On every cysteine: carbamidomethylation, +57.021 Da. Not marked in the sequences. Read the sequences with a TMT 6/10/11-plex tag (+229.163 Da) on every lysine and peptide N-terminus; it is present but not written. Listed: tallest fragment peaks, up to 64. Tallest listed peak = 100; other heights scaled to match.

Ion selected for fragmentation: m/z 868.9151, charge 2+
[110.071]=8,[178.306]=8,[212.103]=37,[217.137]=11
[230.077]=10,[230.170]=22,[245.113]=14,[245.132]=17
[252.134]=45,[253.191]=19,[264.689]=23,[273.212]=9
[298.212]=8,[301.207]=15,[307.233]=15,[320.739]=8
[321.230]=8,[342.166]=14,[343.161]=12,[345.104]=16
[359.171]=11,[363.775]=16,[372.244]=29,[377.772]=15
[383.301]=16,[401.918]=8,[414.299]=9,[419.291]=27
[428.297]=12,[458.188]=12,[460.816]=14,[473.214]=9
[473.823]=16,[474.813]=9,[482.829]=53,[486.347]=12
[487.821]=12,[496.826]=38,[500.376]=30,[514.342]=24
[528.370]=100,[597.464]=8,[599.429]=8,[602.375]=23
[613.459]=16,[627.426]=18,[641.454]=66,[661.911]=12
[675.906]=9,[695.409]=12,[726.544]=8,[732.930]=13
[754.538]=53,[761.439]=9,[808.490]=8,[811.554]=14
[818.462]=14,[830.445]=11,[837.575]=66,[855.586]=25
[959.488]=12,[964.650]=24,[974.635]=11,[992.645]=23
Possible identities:
- DGILSDEIYCPPE, probability 0.40
- something unlisted, probability 0.60
Precursor neutral mass: 1735.816 Da
Explained peaks:
245.113	y_2+
342.166	y_3+
830.445	b_6+
959.488	b_7+
230.170	intact tag

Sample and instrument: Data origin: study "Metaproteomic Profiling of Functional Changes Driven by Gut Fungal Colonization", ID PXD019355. The sample comes from Mus musculus. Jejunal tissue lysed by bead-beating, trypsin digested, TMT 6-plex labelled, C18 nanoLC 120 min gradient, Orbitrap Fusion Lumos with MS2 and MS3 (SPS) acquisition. Experimental condition: material: jejunal tissue. Protease for the digest: trypsin. The measurements used Orbitrap Fusion Lumos as the mass spectrometer and HCD for fragmentation.